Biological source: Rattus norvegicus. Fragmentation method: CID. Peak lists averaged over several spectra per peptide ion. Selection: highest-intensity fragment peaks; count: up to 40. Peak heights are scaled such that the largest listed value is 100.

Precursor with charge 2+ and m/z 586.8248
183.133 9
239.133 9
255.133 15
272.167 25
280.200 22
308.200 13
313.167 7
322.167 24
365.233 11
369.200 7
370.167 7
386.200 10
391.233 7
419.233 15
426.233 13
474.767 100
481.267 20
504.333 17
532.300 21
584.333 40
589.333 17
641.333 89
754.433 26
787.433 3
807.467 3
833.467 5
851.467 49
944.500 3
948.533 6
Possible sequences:
1. Q[Gln->pyro-Glu]LPPLGPTNPR: high
Modified residues: cyclisation to pyroglutamate on Q1 | Calculated mass: 1171.6350 Da | Explained intensity: 81% | Order taken from the database: Q1-L2, P7-T8, P10-R11
Marked peaks: y2 (272.167), y3 (386.200), y5 (584.333), y6 (641.333), y7 (754.433), y8 (851.467), y8(2+) (426.233), y9 (948.533), y9(2+) (474.767), b3 (322.167), b4 (419.233), b5 (532.300), b6 (589.333), b8 (787.433), y3-17 (369.200), y8-18 (833.467), a4 (391.233), LPP internal (308.200), GPTN internal (370.167)